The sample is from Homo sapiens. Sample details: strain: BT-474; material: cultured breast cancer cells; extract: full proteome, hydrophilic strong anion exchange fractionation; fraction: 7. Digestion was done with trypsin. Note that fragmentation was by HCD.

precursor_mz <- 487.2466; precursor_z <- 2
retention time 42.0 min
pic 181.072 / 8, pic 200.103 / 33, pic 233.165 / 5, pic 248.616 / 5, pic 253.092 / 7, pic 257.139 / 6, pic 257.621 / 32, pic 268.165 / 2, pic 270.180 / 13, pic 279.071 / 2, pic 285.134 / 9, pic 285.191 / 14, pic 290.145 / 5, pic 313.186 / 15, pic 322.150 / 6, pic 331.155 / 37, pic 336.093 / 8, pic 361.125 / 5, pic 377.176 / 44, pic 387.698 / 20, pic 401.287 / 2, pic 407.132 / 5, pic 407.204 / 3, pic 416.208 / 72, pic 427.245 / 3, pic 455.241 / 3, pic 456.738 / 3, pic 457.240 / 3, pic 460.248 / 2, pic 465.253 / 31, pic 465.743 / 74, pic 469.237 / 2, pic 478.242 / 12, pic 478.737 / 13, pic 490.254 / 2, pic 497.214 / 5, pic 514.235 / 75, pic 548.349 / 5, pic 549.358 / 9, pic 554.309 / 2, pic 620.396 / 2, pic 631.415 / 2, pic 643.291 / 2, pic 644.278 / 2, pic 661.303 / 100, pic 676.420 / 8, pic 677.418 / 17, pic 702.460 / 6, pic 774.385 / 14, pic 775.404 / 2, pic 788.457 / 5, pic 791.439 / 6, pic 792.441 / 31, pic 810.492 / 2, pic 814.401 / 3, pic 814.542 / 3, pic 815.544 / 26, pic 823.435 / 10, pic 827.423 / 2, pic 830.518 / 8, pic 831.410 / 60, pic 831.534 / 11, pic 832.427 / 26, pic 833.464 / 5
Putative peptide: [+43.0058]-VGLFHSDR
Certainty: 0.99
Modified residues: carbamylation on the N-terminus
Formula: C42H64N14O13
Species: Homo sapiens
Observed mass: 972.479 Da
Residues the ladder does not order: D7-R8
Peak annotations:
661.303 → y5+
514.235 → y4+
416.208 → y7++
831.410 → y7+
377.176 → y3+
331.155 → y5++
200.103 → b2+
257.621 → y4++
387.698 → y6++
313.186 → b3+
285.191 → a3+
774.385 → y6+
478.242 → p-H2O++
285.134 → int. FH
322.150 → y5-H2O++
257.139 → int. FH-CO
290.145 → y2+
248.616 → y4-H2O++
455.241 → int. GLFH
407.204 → y7-H2O++
643.291 → y5-H2O+
644.278 → y5-NH3+